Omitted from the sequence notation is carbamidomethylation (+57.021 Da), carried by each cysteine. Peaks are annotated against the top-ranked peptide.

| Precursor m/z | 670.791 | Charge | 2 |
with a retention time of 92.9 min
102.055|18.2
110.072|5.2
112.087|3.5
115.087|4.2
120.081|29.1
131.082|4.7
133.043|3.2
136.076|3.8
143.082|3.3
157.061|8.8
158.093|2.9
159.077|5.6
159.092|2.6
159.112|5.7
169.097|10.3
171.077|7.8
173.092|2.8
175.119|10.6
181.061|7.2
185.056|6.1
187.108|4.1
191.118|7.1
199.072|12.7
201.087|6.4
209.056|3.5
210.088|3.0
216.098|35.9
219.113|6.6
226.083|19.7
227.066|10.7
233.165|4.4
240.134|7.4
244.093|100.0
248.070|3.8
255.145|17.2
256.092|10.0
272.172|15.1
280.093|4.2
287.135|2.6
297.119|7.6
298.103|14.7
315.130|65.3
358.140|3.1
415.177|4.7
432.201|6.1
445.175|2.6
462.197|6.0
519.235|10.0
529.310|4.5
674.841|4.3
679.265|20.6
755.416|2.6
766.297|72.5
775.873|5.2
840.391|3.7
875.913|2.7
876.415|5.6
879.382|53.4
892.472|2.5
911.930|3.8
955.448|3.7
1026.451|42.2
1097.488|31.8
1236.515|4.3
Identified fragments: 175.12 is y1+ +R, 272.17 is y2+ +P, 432.20 is y3+ +C, 519.24 is y4+ +S, 679.27 is y5+ +C, 766.30 is y6+ +S, 879.38 is y7+ +L, 1026.45 is y8+ +F, 1097.49 is y9+ +A, 244.09 is b2+ +NE, 315.13 is b3+ +A, 462.20 is b4+ +F, 158.09 is y1-NH3+, 255.15 is y2-NH3+, 415.18 is y3-NH3+, 226.08 is b2-H2O+, 227.07 is b2-NH3+, 297.12 is b3-H2O+, 298.10 is b3-NH3+, 445.18 is b4-NH3+, 216.10 is a2+, 287.14 is a3+, 173.09 is internal EA-CO, 191.12 is internal AF-CO, 201.09 is internal EA, 219.11 is internal AF, 248.07 is internal SC, 102.06 is imm E, 112.09 is imm R-NH3, 120.08 is imm F, 133.04 is imm C(cam)
Call: NEAFLSCSCPR
Est. probability: 99%
Could also be: none
Modifications: only the fixed ones
Molecular formula: C54H85N17O19S2
Explained intensity: 79%
Backbone bonds with an ion: 9 of 10
From protein: Leucine--tRNA ligase (leuS, Q7WH33)
Position in protein: 488-498
Protein's organism: Bordetella bronchiseptica
Neutral mass: 1339.567 Da
Residues the ladder does not order: N1-E2

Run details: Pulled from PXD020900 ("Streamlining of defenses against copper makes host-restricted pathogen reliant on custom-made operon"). Taxon: Bordetella bronchiseptica. Cleavage enzyme: trypsin. Acquisition instrument: Q Exactive.